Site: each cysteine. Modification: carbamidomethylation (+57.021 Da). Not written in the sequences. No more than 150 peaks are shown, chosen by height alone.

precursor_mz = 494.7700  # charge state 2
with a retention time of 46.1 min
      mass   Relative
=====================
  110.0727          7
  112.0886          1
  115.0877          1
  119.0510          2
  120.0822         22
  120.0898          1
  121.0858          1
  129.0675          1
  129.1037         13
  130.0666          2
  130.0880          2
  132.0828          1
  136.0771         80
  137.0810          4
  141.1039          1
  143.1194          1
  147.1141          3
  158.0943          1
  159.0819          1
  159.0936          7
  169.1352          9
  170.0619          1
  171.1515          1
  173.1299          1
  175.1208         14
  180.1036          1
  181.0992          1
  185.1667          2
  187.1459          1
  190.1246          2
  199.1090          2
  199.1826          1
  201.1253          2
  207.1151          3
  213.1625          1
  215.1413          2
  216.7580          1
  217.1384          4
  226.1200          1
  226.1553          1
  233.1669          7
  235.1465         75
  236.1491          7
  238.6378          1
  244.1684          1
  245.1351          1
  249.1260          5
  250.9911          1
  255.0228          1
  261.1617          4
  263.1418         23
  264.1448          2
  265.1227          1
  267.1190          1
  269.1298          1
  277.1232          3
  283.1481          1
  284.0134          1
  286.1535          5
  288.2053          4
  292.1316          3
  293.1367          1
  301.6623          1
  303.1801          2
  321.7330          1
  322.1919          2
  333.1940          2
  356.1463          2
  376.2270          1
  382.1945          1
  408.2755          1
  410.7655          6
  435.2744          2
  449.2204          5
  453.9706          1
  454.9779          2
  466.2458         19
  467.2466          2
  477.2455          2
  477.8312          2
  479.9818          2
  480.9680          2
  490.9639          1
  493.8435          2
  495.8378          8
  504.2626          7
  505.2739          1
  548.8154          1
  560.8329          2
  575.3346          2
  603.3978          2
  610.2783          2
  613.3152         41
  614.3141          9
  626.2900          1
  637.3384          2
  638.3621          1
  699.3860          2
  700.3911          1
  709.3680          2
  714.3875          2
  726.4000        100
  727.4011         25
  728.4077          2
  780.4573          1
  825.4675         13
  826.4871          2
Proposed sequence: YVLFYQR
Confidence in the match: 0.99
Mass error: +7.7 ppm
Bond coverage: 6 of 6
Measured neutral mass: 987.525 Da
Stretches of unproven order: none
Fragment matches: {"112.0886": "imm R-NH3", "120.0822": "imm F", "121.0858": "imm F M+1", "136.0771": "imm Y", "137.0810": "imm Y M+1", "158.0943": "y1-NH3", "175.1208": "y1", "185.1667": "internal VL-CO", "213.1625": "internal VL", "233.1669": "internal LF-CO", "235.1465": "a2", "236.1491": "a2 M+1", "261.1617": "internal LF", "263.1418": "b2", "264.1448": "b2 M+1", "286.1535": "y2-NH3", "292.1316": "internal YQ", "293.1367": "internal YQ M+1", "303.1801": "y2", "376.2270": "b3", "449.2204": "y3-NH3", "466.2458": "y3", "467.2466": "y3 M+1", "613.3152": "y4", "614.3141": "y4 M+1", "709.3680": "y5-NH3", "726.4000": "y5", "727.4011": "y5 M+1", "728.4077": "y5 M+2", "825.4675": "y6"}

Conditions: The sample analysed here came from Homo sapiens. Method used for fragmentation: HCD.